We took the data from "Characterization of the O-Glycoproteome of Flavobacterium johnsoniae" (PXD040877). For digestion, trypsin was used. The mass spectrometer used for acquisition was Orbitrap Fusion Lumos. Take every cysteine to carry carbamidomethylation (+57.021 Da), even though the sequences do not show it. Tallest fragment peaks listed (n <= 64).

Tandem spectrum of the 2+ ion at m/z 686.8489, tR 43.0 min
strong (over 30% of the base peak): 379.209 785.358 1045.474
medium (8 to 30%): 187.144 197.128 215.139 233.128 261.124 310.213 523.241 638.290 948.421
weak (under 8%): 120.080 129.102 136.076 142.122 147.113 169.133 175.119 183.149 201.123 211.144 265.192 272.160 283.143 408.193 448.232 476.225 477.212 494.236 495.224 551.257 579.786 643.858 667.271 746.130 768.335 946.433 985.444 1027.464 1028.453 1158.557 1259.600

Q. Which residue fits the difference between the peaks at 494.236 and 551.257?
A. The observed gap, 57.021, agrees with the residue mass of glycine (G), 57.021.

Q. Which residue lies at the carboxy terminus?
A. It is arginine (R).

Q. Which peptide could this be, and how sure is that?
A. ITIPYFSGDGFR
Confidence in the match: secure

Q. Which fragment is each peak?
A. 120.080 = immonium F | 136.076 = immonium Y | 175.119 = y1 | 183.149 = internal-IP-CO | 187.144 = a2 | 197.128 = b2-H2O | 211.144 = internal-IP | 215.139 = b2 | 233.128 = internal-PY-CO | 261.124 = internal-PY | 310.213 = b3-H2O | 379.209 = y3 | 408.193 = internal-PYF | 476.225 = y4-H2O | 477.212 = y4-NH3 | 494.236 = y4 | 495.224 = internal-PYFS | 523.241 = y9++ | 551.257 = y5 | 579.786 = y10++ | 638.290 = y6 | 667.271 = internal-PYFSGD | 768.335 = y7-NH3 | 785.358 = y7 | 948.421 = y8 | 1027.464 = y9-H2O | 1028.453 = y9-NH3 | 1045.474 = y9 | 1158.557 = y10 | 1259.600 = y11

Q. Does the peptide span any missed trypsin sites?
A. It has none.